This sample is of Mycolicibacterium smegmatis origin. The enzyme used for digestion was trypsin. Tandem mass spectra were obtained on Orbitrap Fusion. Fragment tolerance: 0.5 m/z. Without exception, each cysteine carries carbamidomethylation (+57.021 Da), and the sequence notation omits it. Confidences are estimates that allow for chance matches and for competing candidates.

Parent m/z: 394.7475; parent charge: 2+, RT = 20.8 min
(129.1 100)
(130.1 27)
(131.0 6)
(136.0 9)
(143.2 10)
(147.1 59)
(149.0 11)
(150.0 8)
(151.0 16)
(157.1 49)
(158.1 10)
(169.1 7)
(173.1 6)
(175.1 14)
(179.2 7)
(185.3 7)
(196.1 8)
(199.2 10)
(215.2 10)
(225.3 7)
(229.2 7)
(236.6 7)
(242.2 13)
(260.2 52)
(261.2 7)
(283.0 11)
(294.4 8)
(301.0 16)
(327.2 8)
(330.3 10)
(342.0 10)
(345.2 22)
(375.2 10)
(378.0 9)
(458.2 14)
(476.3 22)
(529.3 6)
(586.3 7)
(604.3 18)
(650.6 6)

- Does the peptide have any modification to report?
  No.

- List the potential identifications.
  ALKTDIK (firm)

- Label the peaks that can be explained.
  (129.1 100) [y1-H2O+]
(130.1 27) [unassigned]
(131.0 6) [unassigned]
(136.0 9) [unassigned]
(143.2 10) [unassigned]
(147.1 59) [y1+]
(149.0 11) [unassigned]
(150.0 8) [unassigned]
(151.0 16) [unassigned]
(157.1 49) [a2+]
(158.1 10) [unassigned]
(169.1 7) [unassigned]
(173.1 6) [unassigned]
(175.1 14) [unassigned]
(179.2 7) [unassigned]
(185.3 7) [unassigned]
(196.1 8) [unassigned]
(199.2 10) [unassigned]
(215.2 10) [unassigned]
(225.3 7) [unassigned]
(229.2 7) [unassigned]
(236.6 7) [unassigned]
(242.2 13) [y2-H2O+]
(260.2 52) [y2+]
(261.2 7) [unassigned]
(283.0 11) [unassigned]
(294.4 8) [unassigned]
(301.0 16) [unassigned]
(327.2 8) [unassigned]
(330.3 10) [unassigned]
(342.0 10) [unassigned]
(345.2 22) [unassigned]
(375.2 10) [y3+]
(378.0 9) [unassigned]
(458.2 14) [y4-H2O+]
(476.3 22) [y4+]
(529.3 6) [b5+]
(586.3 7) [y5-H2O+]
(604.3 18) [y5+]
(650.6 6) [unassigned]

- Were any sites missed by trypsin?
  Yes, 1; the enzyme did not cut after K3.

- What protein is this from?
  UPF0336 protein MSMEI_1304 (MSMEI_1304, I7FFY1), residues 2 to 8.